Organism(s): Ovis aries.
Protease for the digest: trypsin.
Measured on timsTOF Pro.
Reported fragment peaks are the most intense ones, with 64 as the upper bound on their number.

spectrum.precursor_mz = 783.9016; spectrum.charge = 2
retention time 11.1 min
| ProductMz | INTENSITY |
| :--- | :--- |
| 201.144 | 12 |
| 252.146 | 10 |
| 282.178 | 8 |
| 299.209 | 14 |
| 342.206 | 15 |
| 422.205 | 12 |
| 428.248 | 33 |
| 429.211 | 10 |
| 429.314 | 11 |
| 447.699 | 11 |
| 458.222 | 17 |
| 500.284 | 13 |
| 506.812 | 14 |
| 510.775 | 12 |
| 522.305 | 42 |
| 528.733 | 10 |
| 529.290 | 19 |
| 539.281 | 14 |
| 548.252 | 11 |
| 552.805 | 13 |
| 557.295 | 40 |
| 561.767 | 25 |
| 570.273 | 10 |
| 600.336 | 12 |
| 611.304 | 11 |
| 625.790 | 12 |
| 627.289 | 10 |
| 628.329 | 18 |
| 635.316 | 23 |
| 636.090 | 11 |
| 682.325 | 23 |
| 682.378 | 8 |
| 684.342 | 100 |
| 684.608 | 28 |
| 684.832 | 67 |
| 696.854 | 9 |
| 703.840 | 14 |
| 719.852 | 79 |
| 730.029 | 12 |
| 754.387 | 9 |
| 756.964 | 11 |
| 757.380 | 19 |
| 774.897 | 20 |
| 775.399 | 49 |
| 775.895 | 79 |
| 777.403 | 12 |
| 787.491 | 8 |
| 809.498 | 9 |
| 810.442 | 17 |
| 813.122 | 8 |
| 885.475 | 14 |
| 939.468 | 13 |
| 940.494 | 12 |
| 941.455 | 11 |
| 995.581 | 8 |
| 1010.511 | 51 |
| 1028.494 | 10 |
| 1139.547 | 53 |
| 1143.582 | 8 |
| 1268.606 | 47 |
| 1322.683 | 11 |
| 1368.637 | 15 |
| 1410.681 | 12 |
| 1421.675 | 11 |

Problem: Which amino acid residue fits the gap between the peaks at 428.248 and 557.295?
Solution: Delta = 129.047; match: glutamate (E) (residue mass 129.043).

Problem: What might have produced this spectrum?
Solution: KAVEEAEKC(cam)YLAR (prob. 0.99)

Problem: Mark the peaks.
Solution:
* 282.18 = b3-17
* 299.21 = b3
* 428.25 = b4
* 458.22 = int(EAEK)
* 522.31 = y4
* 539.28 = b5-18
* 557.30 = b5
* 561.77 = y9-17(2+)
* 570.27 = y9(2+)
* 600.34 = a6
* 611.30 = b6-17
* 625.79 = y10-18(2+)
* 628.33 = b6
* 682.33 = y5
* 684.34 = y11(2+)
* 696.85 = b12(2+)
* 719.85 = y12(2+)
* 757.38 = b7
* 774.90 = parent-18(2+)
* 775.40 = parent-17(2+)
* 775.90 = parent-17(2+) 13C
* 810.44 = y6
* 885.48 = b8
* 939.47 = y7
* 1010.51 = y8
* 1139.55 = y9
* 1268.61 = y10
* 1421.68 = y12-17

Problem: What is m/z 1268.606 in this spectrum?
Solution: The peak at m/z 1268.606 is y10: the last 10 residues (EEAEKCYLAR), charge 1+.

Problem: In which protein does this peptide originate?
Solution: Transferrin (TF, A0AC11C602), residues 595 to 607.